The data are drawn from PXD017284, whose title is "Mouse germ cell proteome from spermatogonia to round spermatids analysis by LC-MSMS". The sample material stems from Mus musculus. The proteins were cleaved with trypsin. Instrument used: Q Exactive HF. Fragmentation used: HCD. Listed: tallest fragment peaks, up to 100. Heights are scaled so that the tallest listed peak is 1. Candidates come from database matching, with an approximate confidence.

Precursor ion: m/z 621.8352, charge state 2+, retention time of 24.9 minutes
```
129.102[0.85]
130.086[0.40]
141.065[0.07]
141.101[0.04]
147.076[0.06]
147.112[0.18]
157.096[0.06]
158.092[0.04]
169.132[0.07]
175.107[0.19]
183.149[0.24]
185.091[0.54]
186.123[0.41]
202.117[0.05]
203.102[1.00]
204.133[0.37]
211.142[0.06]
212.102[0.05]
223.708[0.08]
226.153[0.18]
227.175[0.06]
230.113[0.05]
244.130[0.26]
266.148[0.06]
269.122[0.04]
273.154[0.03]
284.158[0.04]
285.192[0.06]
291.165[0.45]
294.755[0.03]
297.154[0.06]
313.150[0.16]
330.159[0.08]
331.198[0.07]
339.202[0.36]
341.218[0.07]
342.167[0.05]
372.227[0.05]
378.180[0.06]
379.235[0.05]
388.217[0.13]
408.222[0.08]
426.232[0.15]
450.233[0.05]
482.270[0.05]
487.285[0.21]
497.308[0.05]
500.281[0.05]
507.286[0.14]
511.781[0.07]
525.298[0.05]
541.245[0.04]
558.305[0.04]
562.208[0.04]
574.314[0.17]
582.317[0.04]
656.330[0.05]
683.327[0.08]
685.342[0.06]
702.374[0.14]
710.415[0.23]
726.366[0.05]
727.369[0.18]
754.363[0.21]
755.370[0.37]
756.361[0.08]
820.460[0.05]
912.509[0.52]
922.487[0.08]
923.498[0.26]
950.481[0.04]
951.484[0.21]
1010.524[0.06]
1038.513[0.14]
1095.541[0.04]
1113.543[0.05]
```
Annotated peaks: y3 +KPS 331.20 | y4 +G 388.22 | y5 +V 487.29 | y6 +S 574.31 | y7 +Q 702.37 | y9 +PI 912.51 | b2 +TT 203.10 | y7-NH3 685.34 | b2-H2O 185.09 | b3-H2O 313.15 | b10-H2O^2 511.78 | a2 175.11 | internal-SVG 244.13 | internal-VGK 285.19 | internal-QPI 339.20 | internal-PIQS 426.23 | internal-PIQSV 525.30 | internal-PIQSVG 582.32
Candidate peptides: {"TTQPIQSVGKPS": 0.99}
Mods: none
Elemental formula: C53H91N15O19
Calculated mass: 1241.6616 Da
Precursor error: -4.6 ppm
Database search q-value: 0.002
Source protein: E3 ubiquitin-protein ligase RBBP6 (Rbbp6, P97868)
Species: Mus musculus
Neutral mass: 1241.656 Da